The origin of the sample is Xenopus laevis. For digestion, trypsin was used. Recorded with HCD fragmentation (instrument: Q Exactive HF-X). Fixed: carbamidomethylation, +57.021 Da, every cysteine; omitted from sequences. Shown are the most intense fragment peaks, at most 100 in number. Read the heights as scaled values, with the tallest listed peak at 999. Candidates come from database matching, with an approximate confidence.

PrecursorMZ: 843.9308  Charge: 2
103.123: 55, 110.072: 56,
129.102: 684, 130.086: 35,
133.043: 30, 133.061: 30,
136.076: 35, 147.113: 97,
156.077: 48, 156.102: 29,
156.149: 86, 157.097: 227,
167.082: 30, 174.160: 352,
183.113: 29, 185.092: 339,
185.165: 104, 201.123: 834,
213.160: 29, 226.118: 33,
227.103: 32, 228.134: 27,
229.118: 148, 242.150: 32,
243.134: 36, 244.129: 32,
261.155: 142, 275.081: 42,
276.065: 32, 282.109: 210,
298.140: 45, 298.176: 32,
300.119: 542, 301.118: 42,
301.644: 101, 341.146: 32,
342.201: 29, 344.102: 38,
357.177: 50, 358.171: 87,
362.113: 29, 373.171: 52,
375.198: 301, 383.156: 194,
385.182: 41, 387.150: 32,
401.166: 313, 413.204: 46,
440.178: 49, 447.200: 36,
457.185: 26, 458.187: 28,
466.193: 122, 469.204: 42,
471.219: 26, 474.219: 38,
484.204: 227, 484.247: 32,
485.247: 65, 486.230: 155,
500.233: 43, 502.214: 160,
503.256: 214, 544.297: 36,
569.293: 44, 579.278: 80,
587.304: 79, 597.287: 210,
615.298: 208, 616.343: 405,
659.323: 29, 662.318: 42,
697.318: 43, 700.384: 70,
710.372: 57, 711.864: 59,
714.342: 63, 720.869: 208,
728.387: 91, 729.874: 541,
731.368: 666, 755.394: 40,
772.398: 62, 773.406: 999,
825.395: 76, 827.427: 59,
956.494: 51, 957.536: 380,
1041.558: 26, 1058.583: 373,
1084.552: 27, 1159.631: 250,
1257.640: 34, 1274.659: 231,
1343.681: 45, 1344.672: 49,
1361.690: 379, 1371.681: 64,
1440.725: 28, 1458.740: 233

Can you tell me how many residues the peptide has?
It has 15 residues.

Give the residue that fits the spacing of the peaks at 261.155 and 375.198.
Observed 114.043, residue mass 114.043, matched to asparagine (N).

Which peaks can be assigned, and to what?
129.102	y1-H2O
130.086	y1-NH3
147.113	y1
157.097	internal PS-CO
167.082	internal PS-H2O
185.092	internal PS
201.123	a2
229.118	b2
242.150	internal LQ
244.129	y2-NH3
261.155	y2
282.109	internal PSD-H2O
298.176	a3
300.119	internal PSD
342.201	internal LLD
357.177	internal DLQ
358.171	y3-NH3
375.198	y3
401.166	internal PSDT
413.204	b4
471.219	internal DLQN
485.247	y4-H2O
486.230	y4-NH3
502.214	internal PSDTT
503.256	y4
615.298	internal PSDTTL
616.343	y5
714.342	y6-NH3
720.869	y13-H2O++
729.874	y13++
731.368	y6
825.395	b8-H2O
827.427	y7-NH3
956.494	b9
957.536	y8
1041.558	y9-NH3
1058.583	y9
1159.631	y10
1257.640	y11-NH3
1274.659	y11
1343.681	y12-H2O
1344.672	y12-NH3
1361.690	y12
1440.725	y13-H2O
1458.740	y13

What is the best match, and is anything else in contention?
DIPSDTTLLDLQNNK [near certain, 99%]

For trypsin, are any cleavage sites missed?
No missed cleavages.

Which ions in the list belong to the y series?
y1, y2, y3, y4, y5, y6, y8, y9, y10, y11, y12 and y13.

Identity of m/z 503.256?
It is y4 at m/z 503.256: the last 4 residues (QNNK), charge 1+.

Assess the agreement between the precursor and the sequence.
Calculated m/z 843.9309 implies an error of -0.1 ppm.